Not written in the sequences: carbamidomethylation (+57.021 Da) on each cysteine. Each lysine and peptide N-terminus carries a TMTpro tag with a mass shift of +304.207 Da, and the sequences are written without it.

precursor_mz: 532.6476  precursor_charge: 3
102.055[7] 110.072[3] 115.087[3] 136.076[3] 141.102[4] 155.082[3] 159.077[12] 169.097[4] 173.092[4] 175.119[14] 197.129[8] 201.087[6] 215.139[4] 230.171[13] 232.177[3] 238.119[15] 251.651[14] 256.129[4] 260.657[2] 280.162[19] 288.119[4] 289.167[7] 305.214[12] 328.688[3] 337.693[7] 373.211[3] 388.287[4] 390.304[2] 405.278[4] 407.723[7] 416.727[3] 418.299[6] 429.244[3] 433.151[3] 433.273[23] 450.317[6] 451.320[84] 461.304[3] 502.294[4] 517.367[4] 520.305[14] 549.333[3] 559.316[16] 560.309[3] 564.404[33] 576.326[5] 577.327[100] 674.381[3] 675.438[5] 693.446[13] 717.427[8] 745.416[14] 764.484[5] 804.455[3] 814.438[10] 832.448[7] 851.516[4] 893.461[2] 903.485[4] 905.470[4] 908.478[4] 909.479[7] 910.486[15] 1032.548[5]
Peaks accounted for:
* 451.320 = y1
* 564.404 = y2
* 693.446 = y3
* 764.484 = y4
* 851.516 = y5
* 433.273 = b1
* 520.305 = b2
* 577.327 = b3
* 674.381 = b4
* 745.416 = b5
* 832.448 = b6
* 903.485 = b7
* 675.438 = y3-H2O
* 502.294 = b2-H2O
* 559.316 = b3-H2O
* 814.438 = b6-H2O
* 405.278 = a1
* 549.333 = a3
* 717.427 = a5
* 804.455 = a6
* 141.102 = int. PA-CO
* 155.082 = int. GP
* 159.077 = int. AS
* 169.097 = int. PA
* 173.092 = int. AE-CO
* 201.087 = int. AE
* 238.119 = int. PAS-H2O
* 256.129 = int. PAS
* 288.119 = int. SAE
* 102.055 = E immonium
* 305.214 = tag ion
Best candidate: QSGPASAEIK
Confidence: 99%
Also possible: none
PTMs: only the fixed ones
Molecular formula: C57[13C]14H120N14[15N]4O22
Monoisotopic mass: 1594.9176 Da
Error: +2.1 ppm
Backbone bonds with an ion: 9 of 9

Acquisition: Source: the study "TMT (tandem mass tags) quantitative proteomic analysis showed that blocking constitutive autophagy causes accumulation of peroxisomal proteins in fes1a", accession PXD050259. Sample: Arabidopsis thaliana. Experimental condition: material: seedlings; medium: MS solid medium. The protein sample was treated with trypsin for digestion. The instrument was Q Exactive HF, and the fragmentation method was HCD.